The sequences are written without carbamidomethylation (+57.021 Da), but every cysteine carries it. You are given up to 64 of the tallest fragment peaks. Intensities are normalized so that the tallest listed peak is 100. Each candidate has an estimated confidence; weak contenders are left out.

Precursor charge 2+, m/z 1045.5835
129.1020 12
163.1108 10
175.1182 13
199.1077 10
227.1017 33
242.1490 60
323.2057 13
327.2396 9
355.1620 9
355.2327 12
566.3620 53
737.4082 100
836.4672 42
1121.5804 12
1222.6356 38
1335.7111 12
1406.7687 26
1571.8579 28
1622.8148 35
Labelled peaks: y1 at 175.12 | y6 at 737.41 | y7 at 836.47 | y13 at 1406.77 | b3 at 242.15 | b4 at 355.23 | a4 at 327.24
Candidates: {"LAGLLSEALTDAVVPHQISR": "highly likely"}
Mods: none
Molecular formula: C92H156N26O29
Error: -0.3 ppm
Backbone bonds with an ion: 6 of 19
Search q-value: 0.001
Precursor neutral mass: 2089.152 Da
Order not shown by the fragments: L1-G3, L5-E7, A8-V13, P15-S19

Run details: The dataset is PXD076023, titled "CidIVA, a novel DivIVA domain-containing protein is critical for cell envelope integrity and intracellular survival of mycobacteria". Experimental condition: organism: Mycobacterium smegmatis; material: cell lysate immunoprecipitate; treatment: anti-FLAG pull-down; time: 12 h growth. Protein cleavage by trypsin. Spectra were recorded on orbitrap using HCD fragmentation.